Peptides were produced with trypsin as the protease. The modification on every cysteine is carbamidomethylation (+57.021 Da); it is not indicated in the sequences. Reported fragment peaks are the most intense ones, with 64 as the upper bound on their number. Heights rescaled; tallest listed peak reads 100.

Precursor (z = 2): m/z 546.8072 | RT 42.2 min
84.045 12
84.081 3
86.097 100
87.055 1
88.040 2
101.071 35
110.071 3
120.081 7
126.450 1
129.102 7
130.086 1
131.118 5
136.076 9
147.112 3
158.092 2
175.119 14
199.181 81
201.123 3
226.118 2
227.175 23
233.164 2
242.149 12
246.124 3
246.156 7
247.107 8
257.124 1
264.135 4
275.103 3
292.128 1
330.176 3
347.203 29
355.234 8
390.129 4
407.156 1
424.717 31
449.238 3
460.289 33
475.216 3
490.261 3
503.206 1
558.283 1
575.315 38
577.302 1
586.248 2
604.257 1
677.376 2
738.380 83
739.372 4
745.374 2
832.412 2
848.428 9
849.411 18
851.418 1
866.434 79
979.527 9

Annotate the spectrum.
175.12 → y1
246.16 → y2
347.20 → y3
460.29 → y4
575.32 → y5
738.38 → y6
866.43 → y7
979.53 → y8
490.26 → y8^2+
227.18 → b2
355.23 → b3
158.09 → y1-NH3
330.18 → y3-NH3
558.28 → y5-NH3
848.43 → y7-H2O
849.41 → y7-NH3
424.72 → y7-H2O^2+
199.18 → a2
242.15 → internal LQ
264.14 → internal QY-CO
292.13 → internal QY
407.16 → internal QYD
84.05 → imm Q-NH3
86.10 → imm L/I
88.04 → imm D
101.07 → imm Q
136.08 → imm Y

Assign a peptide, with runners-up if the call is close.
LLQYDITAR 99%

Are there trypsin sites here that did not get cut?
The peptide contains none.

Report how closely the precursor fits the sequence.
The m/z should be 546.8060 in theory, so the error is +2.1 ppm.

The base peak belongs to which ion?
At m/z 86.097: imm L/I, corresponding to the immonium ion of leucine or isoleucine.

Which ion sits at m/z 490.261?
The ion y8^2+ gives the peak at m/z 490.261; it corresponds to the last 8 residues (LQYDITAR), charge 2+.